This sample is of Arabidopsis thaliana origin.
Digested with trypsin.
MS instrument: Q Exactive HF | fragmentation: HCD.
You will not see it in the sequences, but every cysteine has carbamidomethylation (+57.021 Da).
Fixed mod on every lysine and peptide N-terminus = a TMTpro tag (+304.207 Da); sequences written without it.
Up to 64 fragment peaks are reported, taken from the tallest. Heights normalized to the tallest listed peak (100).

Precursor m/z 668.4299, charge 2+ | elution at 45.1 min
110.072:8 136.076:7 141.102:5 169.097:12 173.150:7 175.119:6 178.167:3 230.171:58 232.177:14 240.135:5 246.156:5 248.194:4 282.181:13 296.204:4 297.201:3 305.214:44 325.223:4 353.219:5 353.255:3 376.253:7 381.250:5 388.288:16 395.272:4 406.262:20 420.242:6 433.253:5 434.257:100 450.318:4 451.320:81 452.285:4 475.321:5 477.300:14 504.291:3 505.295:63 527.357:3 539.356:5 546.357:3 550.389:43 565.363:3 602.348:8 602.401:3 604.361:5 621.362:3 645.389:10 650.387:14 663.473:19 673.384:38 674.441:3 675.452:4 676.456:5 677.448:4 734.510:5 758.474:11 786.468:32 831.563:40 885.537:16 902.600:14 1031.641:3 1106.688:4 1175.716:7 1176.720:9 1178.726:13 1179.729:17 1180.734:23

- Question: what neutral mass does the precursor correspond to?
  The neutral mass is 1334.845 Da, from (m/z − 1.00728) × 2.

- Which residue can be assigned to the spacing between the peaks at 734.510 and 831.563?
  gap=97.053; residue=proline (P); residue mass=97.053

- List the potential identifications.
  {"EAPAIVK": "99%"}

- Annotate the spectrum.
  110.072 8 ?
136.076 7 ?
141.102 5 int. AP-CO
169.097 12 int. AP
173.150 7 ?
175.119 6 ?
178.167 3 ?
230.171 58 ?
232.177 14 ?
240.135 5 int. APA
246.156 5 ?
248.194 4 ?
282.181 13 int. PAI
296.204 4 ?
297.201 3 ?
305.214 44 cleaved tag
325.223 4 ?
353.219 5 int. APAI
353.255 3 ?
376.253 7 ?
381.250 5 int. PAIV
388.288 16 ?
395.272 4 ?
406.262 20 a1
420.242 6 ?
433.253 5 ?
434.257 100 b1
450.318 4 ?
451.320 81 y1
452.285 4 ?
475.321 5 ?
477.300 14 a2
504.291 3 ?
505.295 63 b2
527.357 3 ?
539.356 5 ?
546.357 3 ?
550.389 43 y2
565.363 3 ?
602.348 8 b3
602.401 3 ?
604.361 5 ?
621.362 3 ?
645.389 10 a4
650.387 14 ?
663.473 19 y3
673.384 38 b4
674.441 3 ?
675.452 4 ?
676.456 5 ?
677.448 4 ?
734.510 5 y4
758.474 11 a5
786.468 32 b5
831.563 40 y5
885.537 16 b6
902.600 14 y6
1031.641 3 ?
1106.688 4 ?
1175.716 7 ?
1176.720 9 ?
1178.726 13 ?
1179.729 17 ?
1180.734 23 ?

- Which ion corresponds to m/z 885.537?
  The peak at m/z 885.537 comes from b6, that is, the first 6 residues (EAPAIV), charge 1+.

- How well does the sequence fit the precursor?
  Taking 668.4282 as the calculated m/z, the error equals +2.5 ppm.